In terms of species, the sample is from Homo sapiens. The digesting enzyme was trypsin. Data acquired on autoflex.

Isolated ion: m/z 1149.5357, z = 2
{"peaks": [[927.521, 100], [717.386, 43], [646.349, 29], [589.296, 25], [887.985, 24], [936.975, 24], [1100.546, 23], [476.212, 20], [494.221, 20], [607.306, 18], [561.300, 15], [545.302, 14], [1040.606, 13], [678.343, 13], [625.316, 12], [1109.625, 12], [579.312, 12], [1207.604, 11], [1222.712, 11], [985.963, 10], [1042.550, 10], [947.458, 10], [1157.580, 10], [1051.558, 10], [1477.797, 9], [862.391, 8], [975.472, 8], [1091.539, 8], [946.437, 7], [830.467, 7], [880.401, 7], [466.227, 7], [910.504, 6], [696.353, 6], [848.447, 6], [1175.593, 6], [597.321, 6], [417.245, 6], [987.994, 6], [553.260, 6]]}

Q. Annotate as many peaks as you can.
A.
| m/z | ion |
|---|---|
| 417.245 | y3 |
| 545.302 | y4 |
| 646.349 | y5 |
| 717.386 | y6 |
| 830.467 | y7 |
| 927.521 | y8 |
| 1040.606 | y9 |
| 1207.604 | y10 |
| 985.963 | y17 2+ |
| 625.316 | b6 |
| 696.353 | b7 |
| 910.504 | y8-NH3 |
| 1109.625 | y10-H3PO4 |
| 1222.712 | y11-H3PO4 |
| 936.975 | y17-H3PO4 2+ |
| 494.221 | b5-H2O |
| 607.306 | b6-H2O |
| 678.343 | b7-H2O |
| 880.401 | b9-H3PO4 |
| 597.321 | a6 |
| 1100.546 | precursor-H3PO4 2+ |

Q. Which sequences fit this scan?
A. EPTPSIAS[+79.9663]DIS[+79.9663]LPIATQELR (confidence 98%)